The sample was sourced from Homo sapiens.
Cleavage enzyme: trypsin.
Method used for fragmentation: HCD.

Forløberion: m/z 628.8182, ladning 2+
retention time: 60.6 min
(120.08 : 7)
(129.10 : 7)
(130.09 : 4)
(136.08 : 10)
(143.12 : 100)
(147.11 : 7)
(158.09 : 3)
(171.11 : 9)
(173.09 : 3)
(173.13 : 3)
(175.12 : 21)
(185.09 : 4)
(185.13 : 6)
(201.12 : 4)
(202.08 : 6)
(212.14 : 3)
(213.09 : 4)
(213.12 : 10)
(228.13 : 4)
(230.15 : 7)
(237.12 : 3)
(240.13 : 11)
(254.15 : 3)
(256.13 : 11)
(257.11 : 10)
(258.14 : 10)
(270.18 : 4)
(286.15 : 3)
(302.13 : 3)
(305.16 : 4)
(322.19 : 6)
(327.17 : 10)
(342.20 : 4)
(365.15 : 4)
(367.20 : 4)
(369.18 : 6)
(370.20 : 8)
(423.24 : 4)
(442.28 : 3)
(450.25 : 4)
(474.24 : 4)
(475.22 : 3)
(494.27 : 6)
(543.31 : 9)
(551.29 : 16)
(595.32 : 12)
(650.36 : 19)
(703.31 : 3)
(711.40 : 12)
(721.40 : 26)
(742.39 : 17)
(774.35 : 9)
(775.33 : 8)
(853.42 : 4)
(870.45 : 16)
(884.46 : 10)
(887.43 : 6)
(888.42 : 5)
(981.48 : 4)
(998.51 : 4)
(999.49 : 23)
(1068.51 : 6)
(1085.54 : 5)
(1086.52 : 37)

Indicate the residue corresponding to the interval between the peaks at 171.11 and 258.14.
gap=87.03; residue=serine (S); residue mass=87.03

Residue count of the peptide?
11 residues.

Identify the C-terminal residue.
Arginine (R)

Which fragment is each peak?
120.08: Imm-F | 136.08: Imm-Y | 143.12: a(2) | 158.09: y(1)-NH3 | 171.11: b(2) | 173.13: internal-LS-CO | 175.12: y(1) | 201.12: internal-LS | 230.15: a(3) | 240.13: b(3)-H2O | 258.14: b(3) | 286.15: y(2)-NH3 | 450.25: y(3) | 551.29: y(4) | 650.36: y(5) | 721.40: y(6) | 884.46: y(7) | 981.48: y(8)-H2O | 999.49: y(8) | 1068.51: y(9)-H2O | 1086.52: y(9)

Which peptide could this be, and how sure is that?
GLSN(+0.98)YAVTFQR, probability 99%

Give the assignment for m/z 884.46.
m/z 884.46 = y(7); the last 7 residues (YAVTFQR), charge 1+.

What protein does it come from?
Roundabout homolog 2 (ROBO2, Q9HCK4), residues 889 to 899.

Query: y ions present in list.
y1, y3, y4, y5, y6, y7, y8 and y9.

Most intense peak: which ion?
The ion at m/z 143.12 is a(2), corresponding to the first 2 residues (GL), charge 1+, minus CO.